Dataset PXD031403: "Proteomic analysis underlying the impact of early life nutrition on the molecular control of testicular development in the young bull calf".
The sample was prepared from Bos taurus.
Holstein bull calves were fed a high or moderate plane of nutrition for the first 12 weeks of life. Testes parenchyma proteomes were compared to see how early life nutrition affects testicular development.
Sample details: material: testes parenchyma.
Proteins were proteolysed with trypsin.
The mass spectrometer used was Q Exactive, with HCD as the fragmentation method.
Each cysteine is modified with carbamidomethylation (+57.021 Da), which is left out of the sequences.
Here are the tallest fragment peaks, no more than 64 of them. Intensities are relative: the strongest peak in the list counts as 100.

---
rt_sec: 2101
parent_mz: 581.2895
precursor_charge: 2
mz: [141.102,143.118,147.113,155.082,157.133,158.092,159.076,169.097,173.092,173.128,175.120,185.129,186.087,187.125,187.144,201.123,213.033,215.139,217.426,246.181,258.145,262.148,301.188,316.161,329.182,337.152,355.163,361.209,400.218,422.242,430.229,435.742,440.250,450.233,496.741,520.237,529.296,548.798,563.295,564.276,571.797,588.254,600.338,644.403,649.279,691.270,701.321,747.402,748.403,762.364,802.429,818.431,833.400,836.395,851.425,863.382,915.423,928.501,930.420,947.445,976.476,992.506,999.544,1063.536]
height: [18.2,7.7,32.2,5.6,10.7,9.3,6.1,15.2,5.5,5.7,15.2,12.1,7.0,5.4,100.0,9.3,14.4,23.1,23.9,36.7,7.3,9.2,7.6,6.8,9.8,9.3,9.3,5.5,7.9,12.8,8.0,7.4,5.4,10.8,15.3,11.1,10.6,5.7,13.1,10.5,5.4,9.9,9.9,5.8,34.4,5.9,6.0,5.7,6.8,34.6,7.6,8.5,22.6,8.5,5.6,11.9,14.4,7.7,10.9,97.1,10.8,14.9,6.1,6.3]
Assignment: TINALEEESR
Posterior probability: 0.99
Could also be: none in contention
Modified residues: none | Theoretical neutral mass: 1160.5673 Da | Intensity explained: 47% | Bond coverage: 7 of 9 | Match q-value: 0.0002 | Protein match: TIR domain-containing adapter molecule 2 (TICAM2, Q2LGB7) | Measured neutral mass: 1160.564 Da | Residues the ladder does not order: T1-I2
Matched peaks:
y_1 +R: 175.120
y_2 +S: 262.148
y_4 +EE: 520.237
y_5 +E: 649.279
y_6 +L: 762.364
y_7 +A: 833.400
y_8 +N: 947.445
b_2 +TI: 215.139
b_3 +N: 329.182
b_4 +A: 400.218
y_1-17: 158.092
y_8-17: 930.420
a_2: 187.144
a_3: 301.188
int AL-28: 157.133
int AL: 185.129
int NA: 186.087